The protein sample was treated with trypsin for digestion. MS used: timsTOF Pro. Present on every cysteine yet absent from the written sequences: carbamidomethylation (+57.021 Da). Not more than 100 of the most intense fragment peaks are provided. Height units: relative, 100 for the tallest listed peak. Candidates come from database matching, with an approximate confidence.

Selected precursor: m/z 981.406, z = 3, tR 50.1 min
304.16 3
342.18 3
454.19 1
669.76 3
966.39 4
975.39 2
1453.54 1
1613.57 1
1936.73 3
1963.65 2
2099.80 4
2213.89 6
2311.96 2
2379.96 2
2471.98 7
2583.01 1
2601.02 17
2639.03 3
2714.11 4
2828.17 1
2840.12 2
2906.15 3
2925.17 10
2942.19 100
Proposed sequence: NNIECVLYSHVCDGEADCKDGSDER
Estimated confidence: 99%
Elemental formula: C116H180N36O48S3; Calculated monoisotopic mass: 2941.1913 Da; Bond coverage: 13 of 24; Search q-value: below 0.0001; Neutral mass: 2941.196 Da; Order taken from the database: V6-L7, S9-V11, G14-D17, C18-D20, G21-D23, E24-R25
Fragment ions: 304.16 y2, 342.18 b3, 454.19 b4-NH3, 669.76 y12²⁺, 966.39 y8, 975.39 p-H2O³⁺, 1453.54 y13, 1613.57 y14, 1936.73 y17, 2099.80 y18, 2311.96 y20, 2379.96 b20, 2471.98 y21, 2583.01 y22-H2O, 2601.02 y22, 2639.03 b23, 2714.11 y23, 2828.17 y24, 2942.19 p